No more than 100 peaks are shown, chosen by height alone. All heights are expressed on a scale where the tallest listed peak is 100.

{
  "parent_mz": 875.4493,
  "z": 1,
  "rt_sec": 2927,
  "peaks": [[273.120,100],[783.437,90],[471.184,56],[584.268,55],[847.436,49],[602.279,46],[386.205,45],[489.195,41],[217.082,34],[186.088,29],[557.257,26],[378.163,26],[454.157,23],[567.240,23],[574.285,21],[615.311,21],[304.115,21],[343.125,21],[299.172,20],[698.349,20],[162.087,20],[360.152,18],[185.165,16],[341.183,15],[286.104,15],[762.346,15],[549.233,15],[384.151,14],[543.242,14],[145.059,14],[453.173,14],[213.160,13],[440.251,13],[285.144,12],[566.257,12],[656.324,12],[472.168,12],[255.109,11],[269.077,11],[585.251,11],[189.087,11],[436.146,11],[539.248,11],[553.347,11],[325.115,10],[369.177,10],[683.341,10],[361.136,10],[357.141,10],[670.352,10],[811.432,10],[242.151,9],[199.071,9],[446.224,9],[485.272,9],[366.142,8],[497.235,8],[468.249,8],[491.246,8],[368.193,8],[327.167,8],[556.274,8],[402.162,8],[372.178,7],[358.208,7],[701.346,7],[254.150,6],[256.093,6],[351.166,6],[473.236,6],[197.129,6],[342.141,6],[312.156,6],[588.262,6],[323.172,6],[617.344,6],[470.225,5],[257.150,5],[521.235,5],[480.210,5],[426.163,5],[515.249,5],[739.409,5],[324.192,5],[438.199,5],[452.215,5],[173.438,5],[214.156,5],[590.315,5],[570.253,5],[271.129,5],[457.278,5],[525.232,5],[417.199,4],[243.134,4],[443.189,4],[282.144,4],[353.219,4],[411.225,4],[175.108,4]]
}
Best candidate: SESGQLVGV - 99%
Mods: none
Calculated monoisotopic mass: 874.4396 Da
Precursor error: +2.8 ppm
Intensity explained: 37%
Backbone bonds with an ion: 6 of 8
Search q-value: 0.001
Order not shown by the fragments: S1-E2, G8-V9
Peak identities:
273.120 → internal SGQ
471.184 → b5-H2O
584.268 → b6-H2O
602.279 → b6
386.205 → internal SGQL
489.195 → b5
217.082 → b2
574.285 → a6
304.115 → b3
343.125 → b4-H2O
299.172 → internal GQL
472.168 → b5-NH3
255.109 → internal SGQ-H2O
585.251 → b6-NH3
189.087 → a2
683.341 → b7-H2O
361.136 → b4
402.162 → internal ESGQ
701.346 → b7
175.108 → y2

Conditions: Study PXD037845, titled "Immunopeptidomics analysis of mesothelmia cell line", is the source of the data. The sample comes from Homo sapiens. HLA class I immunopeptidome of a patient-derived epithelioid mesothelioma cell line, explored to find candidate tumor antigens (cancer testis antigens, endogenous retrovirus-derived and modified peptides) for vaccines. HLA-I peptides were immunoprecipitated from one cell line and fractionated into 10 pooled RP-HPLC fractions, each analysed by LC-MS/MS. Data were acquired on peptides that had not been treated with a protease. The spectra were recorded on Orbitrap Fusion.